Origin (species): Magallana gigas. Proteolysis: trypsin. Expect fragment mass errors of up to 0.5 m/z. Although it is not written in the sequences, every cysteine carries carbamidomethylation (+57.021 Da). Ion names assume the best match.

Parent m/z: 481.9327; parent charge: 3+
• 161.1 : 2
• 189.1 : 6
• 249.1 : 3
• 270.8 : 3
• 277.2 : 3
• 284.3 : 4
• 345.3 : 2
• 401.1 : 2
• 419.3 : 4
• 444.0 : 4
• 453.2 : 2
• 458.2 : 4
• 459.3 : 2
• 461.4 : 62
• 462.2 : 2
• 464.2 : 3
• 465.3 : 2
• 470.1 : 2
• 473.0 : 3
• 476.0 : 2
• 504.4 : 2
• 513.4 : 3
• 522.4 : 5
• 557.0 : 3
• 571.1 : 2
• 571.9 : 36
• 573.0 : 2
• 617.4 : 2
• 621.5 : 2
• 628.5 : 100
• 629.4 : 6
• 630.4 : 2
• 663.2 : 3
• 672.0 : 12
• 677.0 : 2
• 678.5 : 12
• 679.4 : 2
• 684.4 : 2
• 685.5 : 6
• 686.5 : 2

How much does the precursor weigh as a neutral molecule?
1442.776 Da, calculated as (m/z − 1.00728) × 3.

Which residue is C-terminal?
K, that is, lysine.

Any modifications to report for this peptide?
No modifications to list.

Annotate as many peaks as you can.
522.4: y_9++; 571.9: y_10++ +V; 628.5: y_11++ +I; 672.0: y_12++ +S; 189.1: b_2+ +TS; 161.1: a_2+

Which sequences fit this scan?
TSIVEHFGEALLK (almost certain)

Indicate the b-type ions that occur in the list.
b2.

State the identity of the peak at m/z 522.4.
m/z 522.4 is labelled y_9++, which refers to the last 9 residues (EHFGEALLK), charge 2+.

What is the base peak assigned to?
m/z 628.5: y_11++, the last 11 residues (IVEHFGEALLK), charge 2+.

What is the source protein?
DZIP3-like HEPN domain-containing protein (A0A8W8JUB0), residues 13 to 25; the same sequence is also encoded elsewhere (other genes: 1).